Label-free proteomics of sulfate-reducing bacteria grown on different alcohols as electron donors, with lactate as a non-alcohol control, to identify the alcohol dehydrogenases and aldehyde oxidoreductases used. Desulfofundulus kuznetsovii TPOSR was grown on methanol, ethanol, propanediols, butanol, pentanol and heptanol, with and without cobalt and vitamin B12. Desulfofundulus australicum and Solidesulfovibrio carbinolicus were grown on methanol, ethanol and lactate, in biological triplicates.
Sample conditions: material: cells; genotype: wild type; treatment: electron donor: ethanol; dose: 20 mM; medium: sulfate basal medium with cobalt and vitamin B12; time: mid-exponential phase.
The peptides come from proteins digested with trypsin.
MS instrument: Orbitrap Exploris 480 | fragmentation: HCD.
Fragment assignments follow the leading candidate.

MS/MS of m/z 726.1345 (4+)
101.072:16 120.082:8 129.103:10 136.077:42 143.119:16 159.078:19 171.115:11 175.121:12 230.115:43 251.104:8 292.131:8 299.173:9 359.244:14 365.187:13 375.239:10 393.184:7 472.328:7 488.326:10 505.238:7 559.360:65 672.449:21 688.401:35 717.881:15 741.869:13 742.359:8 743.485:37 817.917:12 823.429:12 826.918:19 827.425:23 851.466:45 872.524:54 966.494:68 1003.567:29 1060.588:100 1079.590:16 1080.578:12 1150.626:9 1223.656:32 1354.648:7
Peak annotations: y1 +R 175.121; y3 +IA 359.244; y4 +L 472.328; y5 +S 559.360; y6 +E 688.401; y7 +Y 851.466; y8 +D 966.494; y9 +I 1079.590; y10 +A 1150.626; b2 +AV 171.115; b3 +Q 299.173; b18^2+ 826.918; b18-H2O^2+ 817.917; a2 143.119; imm. Q 101.072; imm. Y 136.077; b18^2+ M+1 827.425
Best match: AVQTGGPSGGALANKDLDVAIDYESLIAR
Assignment confidence: 0.90
Other candidates: none
Modifications: none | Chemical formula: C125H205N35O44 | Calculated monoisotopic mass: 2900.4880 Da | Precursor error: +7.2 ppm | Bonds covered: 12 of 28 | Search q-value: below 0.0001 | Source protein: NADH-quinone oxidoreductase subunit F (C3Y92_00835, A0A4P6HFD4) | Protein positions: 286-314 | Precursor neutral mass: 2900.509 Da | Residues the ladder does not order: A1-V2, T4-D18, I27-A28
Likely interfering peptide: TGAYGMEALALSLR, 2+, precursor 726.88. Ions: b2 159.078; b3 230.115; y3 375.239; y4 488.326; y6 672.449; y7 743.485; y8 872.524; y9 1003.567; y10 1060.588; y11 1223.656